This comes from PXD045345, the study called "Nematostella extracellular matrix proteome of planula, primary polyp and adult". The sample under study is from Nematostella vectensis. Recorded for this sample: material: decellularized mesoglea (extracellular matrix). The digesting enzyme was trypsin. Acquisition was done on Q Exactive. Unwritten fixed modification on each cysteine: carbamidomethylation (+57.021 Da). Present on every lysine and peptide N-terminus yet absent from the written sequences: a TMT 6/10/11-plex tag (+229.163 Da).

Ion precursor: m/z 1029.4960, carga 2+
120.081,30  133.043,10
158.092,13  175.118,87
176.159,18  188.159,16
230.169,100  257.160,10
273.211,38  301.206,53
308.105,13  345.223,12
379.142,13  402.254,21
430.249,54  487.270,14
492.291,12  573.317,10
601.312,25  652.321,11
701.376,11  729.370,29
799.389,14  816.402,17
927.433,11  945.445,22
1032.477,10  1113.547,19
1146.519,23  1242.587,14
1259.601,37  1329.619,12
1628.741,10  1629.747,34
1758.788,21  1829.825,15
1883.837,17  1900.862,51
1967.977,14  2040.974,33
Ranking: {"AEGNQSESNLFCFAVR": "secure"}
Formula: C85[13C]4H137N24[15N]O29S
Theoretical neutral mass: 2056.9839 Da
Share of listed intensity explained: 78%
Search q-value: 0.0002
From protein: Clathrin heavy chain (NEMVEDRAFT_v1g163153, A7RVC0)
Residues: 206-221
Measured neutral mass: 2056.977 Da
Stretches of unproven order: A14-V15
Explained peaks: immonium F = 120.081; immonium C(cam) = 133.043; y(1)-NH3 = 158.092; y(1) = 175.118; tag ion = 230.169; y(2)-NH3 = 257.160; a(1) = 273.211; b(1) = 301.206; int FC = 308.105; y(3) = 345.223; int CFA = 379.142; a(2) = 402.254; b(2) = 430.249; b(3) = 487.270; y(4) = 492.291; a(4) = 573.317; b(4) = 601.312; y(5) = 652.321; a(5) = 701.376; b(5) = 729.370; y(6) = 799.389; b(6) = 816.402; b(7)-H2O = 927.433; b(7) = 945.445; b(8) = 1032.477; y(9) = 1113.547; b(9) = 1146.519; y(10) = 1242.587; b(10) = 1259.601; y(11) = 1329.619; y(14) = 1628.741